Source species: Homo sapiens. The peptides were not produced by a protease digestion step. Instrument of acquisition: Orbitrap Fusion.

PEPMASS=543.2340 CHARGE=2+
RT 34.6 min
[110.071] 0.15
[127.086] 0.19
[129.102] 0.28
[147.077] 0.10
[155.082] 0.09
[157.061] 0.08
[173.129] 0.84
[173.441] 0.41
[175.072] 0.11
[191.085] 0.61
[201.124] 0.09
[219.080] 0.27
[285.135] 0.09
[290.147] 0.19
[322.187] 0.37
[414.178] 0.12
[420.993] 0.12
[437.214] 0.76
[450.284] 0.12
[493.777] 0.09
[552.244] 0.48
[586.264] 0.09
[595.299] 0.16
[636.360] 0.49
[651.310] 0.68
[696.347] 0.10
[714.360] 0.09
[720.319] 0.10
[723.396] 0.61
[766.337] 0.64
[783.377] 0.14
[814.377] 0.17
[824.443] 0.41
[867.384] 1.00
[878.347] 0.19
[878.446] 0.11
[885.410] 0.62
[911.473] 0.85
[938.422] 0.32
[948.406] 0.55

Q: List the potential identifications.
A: M(ox)ATDVDDRF
Match probability: 0.99

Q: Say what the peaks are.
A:
- y2, 322.187
- y3, 437.214
- y4, 552.244
- y5, 651.310
- y6, 766.337
- y7, 867.384
- y8, 938.422
- b2, 219.080
- b2-64, 155.082
- a2, 191.085

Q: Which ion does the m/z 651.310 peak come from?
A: m/z 651.310 is due to y5, that is, the last 5 residues (VDDRF), charge 1+.

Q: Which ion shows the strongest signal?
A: The identity of the m/z 867.384 peak is y7: the last 7 residues (TDVDDRF), charge 1+.